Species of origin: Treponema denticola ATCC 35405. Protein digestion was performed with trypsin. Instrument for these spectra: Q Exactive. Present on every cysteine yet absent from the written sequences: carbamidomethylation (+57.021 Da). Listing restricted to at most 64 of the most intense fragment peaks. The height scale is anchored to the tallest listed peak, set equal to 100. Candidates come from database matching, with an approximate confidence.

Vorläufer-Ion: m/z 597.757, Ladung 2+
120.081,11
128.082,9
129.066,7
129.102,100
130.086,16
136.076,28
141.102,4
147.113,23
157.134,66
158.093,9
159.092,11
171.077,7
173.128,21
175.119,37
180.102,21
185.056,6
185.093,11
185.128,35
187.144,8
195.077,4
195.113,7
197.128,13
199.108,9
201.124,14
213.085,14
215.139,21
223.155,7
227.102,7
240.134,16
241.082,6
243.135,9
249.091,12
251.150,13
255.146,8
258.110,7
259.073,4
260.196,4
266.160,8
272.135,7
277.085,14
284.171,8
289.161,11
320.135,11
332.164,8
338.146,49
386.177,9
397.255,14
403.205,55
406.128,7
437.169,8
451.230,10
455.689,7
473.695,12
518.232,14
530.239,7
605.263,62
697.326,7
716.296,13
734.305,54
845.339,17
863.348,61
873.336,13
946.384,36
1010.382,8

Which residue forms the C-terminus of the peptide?
Residue: arginine (R).

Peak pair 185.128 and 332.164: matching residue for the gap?
The gap is 147.036, which matches methionine (M) with oxidation, residue mass 147.035.

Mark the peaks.
175.119 y1 | 289.161 y2 | 403.205 y3 | 518.232 y4 | 605.263 y5 | 734.305 y6 | 863.348 y7 | 1010.382 y8 | 185.128 b2 | 332.164 b3 | 158.093 y1-NH3 | 272.135 y2-NH3 | 386.177 y3-NH3 | 716.296 y6-H2O | 845.339 y7-H2O | 946.384 y8-CH4SO | 157.134 a2 | 249.091 internal M(ox)E-CO | 259.073 internal M(ox)E-H2O | 277.085 internal M(ox)E | 406.128 internal M(ox)EE

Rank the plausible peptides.
ALM(ox)EESDNNR
Certainty: 99%
Lower-ranked matches: none close

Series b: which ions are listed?
b2 and b3.